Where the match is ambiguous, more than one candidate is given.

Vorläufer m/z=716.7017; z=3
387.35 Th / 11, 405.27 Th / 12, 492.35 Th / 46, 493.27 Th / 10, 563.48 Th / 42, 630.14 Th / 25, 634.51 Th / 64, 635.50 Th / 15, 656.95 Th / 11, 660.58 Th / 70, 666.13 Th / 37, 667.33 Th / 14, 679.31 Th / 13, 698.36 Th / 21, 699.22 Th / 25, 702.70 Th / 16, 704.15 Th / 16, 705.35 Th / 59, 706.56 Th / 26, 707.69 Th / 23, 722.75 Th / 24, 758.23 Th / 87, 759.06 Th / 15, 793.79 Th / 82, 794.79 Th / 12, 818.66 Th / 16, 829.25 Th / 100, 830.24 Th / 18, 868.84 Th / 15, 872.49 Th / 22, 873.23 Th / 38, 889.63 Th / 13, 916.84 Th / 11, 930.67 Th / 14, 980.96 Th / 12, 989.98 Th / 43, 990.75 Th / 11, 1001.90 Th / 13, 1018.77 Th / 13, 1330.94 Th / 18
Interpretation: VAELSESLTSIEAIAAASEEK, confident, 99%
Mods: none
Monoisotopic mass: 2147.0845 Da
Precursor mass error: -0.6 ppm
From protein: Uncharacterized protein (SELMODRAFT_425597, D8STM0)
Taxon: Selaginella moellendorffii
Specificity: one end was not made by the enzyme
Order taken from the database: V1-A2, E3-L4, S5-L8, S10-I11
Peak identities:
m/z 387.35: y3-H2O
m/z 405.27: y3
m/z 492.35: y4
m/z 493.27: y4 13C
m/z 563.48: y5
m/z 634.51: y6
m/z 635.50: y6 13C
m/z 656.95: b13-H2O^2
m/z 660.58: y13^2
m/z 666.13: b13^2
m/z 698.36: b7-H2O
m/z 705.35: y7
m/z 722.75: b14^2
m/z 758.23: b15^2
m/z 793.79: b16^2
m/z 818.66: y8
m/z 829.25: b17^2
m/z 868.84: y17^2
m/z 872.49: b18^2 or y9-NH3
m/z 889.63: y9
m/z 930.67: b9
m/z 989.98: y19^2
m/z 1001.90: b20^2
m/z 1018.77: y10
m/z 1330.94: b13

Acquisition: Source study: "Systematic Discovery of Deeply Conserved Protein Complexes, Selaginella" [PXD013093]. The analysed material came from Selaginella moellendorffii. Experimental condition: run type: fraction series; material: green tissue; extract: native protein extract, size exclusion chromatography; fraction: SEC fraction 04. The enzyme used for digestion was trypsin. Tandem mass spectra were obtained on Orbitrap Fusion Lumos. Fragment tolerance: 0.5 m/z.